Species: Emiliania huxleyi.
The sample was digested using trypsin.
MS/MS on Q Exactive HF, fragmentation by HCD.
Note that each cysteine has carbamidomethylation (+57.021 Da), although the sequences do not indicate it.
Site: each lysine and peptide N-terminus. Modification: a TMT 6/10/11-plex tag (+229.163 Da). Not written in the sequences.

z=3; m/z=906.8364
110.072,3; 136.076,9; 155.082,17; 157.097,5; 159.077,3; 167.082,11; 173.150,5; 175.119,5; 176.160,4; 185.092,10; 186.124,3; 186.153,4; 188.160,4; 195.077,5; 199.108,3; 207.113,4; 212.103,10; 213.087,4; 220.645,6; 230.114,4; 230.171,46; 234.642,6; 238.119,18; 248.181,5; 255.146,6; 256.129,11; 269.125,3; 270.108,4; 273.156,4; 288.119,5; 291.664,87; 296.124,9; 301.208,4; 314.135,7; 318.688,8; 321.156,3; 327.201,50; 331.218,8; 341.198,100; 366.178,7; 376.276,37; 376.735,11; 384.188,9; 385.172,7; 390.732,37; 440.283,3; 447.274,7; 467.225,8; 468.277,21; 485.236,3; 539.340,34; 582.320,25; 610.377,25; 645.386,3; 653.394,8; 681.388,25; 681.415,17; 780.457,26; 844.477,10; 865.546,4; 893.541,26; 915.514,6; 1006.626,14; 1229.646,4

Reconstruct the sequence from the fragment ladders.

Given a precursor m/z of 906.8364 and a charge of 3+, the neutral mass equals 2717.487 Da.

The y ions, taken from the C-terminus, build up from water plus a proton (19.018):
y1 376.276: +357.258 = K(+229.16)
y2 539.340: +163.064 = Y
y3 610.377: +71.037 = A
y4 681.415: +71.038 = A
y5 844.477: +163.062 = Y
y6 915.514: +71.037 = A
The last y ion falls 1802.98 short of MH+, which corresponds to a gap (residues unknown)

b ions read from the N-terminal end; the starting point is a proton (1.007):
b1 331.218: +330.211 = T with the terminal +229.16
b2 468.277: +137.059 = H
b3 582.320: +114.043 = N
b4 681.388: +99.068 = V
b5 780.457: +99.069 = V
b6 893.541: +113.084 = L/I
b7 1006.626: +113.085 = L/I

The complement of y 915.514 lies 797.36 from b 1006.626: a gap (residues unknown)

The steps fix THNVVLL[gap 797.36]AYAAYK, where a mass stands for residues that they leave open. L stands for leucine or isoleucine, which have the same mass.

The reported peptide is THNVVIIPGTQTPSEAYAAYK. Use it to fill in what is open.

PGTQTPSE weighs 797.356, for the gap of 797.36.
Total: 2717.479 Da calculated, 2717.487 Da from the precursor.

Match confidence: near certain
Interpreted peaks:
ion	m/z
immonium H	110.07
immonium Y	136.08
int. PG	155.08
int. PS-CO	157.10
int. GT	159.08
int. PS-H2O	167.08
int. PS	185.09
int. TP	199.11
int. TQ-H2O	212.10
int. TQ	230.11
intact tag	230.17
b2++	234.64
int. PGT-H2O	238.12
int. PGT	256.13
int. SEA-H2O	270.11
int. SEA	288.12
b3++	291.66
int. PSE-H2O	296.12
int. PSE	314.14
b1	331.22
b4++	341.20
y1	376.28
int. PGTQ	384.19
int. PSEA	385.17
b5++	390.73
a2	440.28
b6++	447.27
b2	468.28
int. PGTQT	485.24
y2	539.34
b3	582.32
y3	610.38
a4	653.39
b4	681.39
y4	681.42
b5	780.46
y5	844.48
a6	865.55
b6	893.54
y6	915.51
b7	1006.63